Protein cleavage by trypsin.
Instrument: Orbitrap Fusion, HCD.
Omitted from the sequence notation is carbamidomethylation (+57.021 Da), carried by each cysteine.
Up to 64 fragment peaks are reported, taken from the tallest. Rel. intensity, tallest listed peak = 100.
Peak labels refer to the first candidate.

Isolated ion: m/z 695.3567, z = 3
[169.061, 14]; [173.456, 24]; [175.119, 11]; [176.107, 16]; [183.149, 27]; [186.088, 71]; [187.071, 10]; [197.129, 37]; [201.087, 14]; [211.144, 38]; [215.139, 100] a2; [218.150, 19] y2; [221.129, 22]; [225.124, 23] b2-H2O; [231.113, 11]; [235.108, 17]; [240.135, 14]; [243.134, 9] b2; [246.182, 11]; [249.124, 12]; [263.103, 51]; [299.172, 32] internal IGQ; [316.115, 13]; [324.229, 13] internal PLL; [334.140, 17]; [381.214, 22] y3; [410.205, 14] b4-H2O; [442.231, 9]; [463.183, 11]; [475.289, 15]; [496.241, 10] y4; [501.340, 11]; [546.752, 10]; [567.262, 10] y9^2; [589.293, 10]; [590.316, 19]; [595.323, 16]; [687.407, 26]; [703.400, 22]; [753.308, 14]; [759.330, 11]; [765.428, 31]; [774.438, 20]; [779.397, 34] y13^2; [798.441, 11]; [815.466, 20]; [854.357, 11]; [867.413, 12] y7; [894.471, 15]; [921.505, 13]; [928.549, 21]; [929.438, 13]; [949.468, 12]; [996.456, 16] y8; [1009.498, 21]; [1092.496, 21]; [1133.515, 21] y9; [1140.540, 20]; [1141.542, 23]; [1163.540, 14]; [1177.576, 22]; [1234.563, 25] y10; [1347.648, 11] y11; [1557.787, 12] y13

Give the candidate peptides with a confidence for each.
EIGQVPLLTHEEEIDYAK
Estimated confidence: confident, 99%
Probable second peptide in the scan: FDAELQADAALVK (2+, m/z 695.87): 246.182 (y2); 263.103 (b2); 334.140 (b3); 463.183 (b4); 501.340 (y5); 687.407 (y7); 815.466 (y8); 928.549 (y9)